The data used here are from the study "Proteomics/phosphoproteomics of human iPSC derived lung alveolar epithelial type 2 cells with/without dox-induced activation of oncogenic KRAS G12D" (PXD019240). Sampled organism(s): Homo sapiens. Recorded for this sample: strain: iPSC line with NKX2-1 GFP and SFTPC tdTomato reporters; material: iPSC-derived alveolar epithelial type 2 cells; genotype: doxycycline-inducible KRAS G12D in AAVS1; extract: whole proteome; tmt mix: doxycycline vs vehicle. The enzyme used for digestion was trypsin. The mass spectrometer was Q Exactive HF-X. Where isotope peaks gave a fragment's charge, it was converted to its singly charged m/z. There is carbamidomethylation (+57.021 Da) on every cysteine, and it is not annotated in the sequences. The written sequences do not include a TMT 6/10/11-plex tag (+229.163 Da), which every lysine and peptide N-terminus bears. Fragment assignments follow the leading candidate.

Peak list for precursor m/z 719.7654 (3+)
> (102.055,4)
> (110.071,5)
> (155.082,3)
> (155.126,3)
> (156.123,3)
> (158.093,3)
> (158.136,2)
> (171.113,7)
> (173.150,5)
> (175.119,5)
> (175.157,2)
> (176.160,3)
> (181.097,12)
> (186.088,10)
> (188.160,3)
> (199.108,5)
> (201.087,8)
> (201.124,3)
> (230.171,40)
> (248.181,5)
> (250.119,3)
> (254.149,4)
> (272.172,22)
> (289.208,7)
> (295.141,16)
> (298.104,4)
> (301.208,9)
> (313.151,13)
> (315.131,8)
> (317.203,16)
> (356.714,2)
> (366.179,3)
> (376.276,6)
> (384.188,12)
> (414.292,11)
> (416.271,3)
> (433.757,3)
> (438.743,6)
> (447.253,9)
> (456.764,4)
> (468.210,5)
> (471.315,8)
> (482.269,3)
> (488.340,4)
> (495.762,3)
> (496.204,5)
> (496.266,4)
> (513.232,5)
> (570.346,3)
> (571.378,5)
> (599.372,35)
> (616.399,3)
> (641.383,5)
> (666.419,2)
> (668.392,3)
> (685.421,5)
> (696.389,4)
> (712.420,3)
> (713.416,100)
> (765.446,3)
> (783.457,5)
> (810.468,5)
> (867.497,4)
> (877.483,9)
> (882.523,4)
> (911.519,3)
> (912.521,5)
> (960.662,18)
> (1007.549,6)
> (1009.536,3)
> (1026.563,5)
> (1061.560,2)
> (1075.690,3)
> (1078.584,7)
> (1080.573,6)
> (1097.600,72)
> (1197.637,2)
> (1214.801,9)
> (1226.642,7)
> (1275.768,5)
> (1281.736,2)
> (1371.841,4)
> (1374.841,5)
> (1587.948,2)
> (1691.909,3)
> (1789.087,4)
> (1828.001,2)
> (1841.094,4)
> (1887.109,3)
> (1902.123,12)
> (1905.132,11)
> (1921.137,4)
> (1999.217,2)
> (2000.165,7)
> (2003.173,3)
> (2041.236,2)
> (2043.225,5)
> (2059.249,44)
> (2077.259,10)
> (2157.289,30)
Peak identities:
230.171 → tag ion
2157.289 → precursor+
960.662 → y5+
317.203 → b1+
289.208 → a1+
376.276 → y1+
641.383 → b5+
783.457 → b7+
1275.768 → y8+
1374.841 → y9+
102.055 → Imm-E
1841.094 → y15+
882.523 → b8+
570.346 → b4+
765.446 → b7-H2O+
712.420 → b6+
1075.690 → y6+
1197.637 → b11+
1587.948 → y12+
Best hit: SPGVAAAVAEDGGLKK
Chance of being right: 90%
Precursor error: -1.4 ppm; Species: Homo sapiens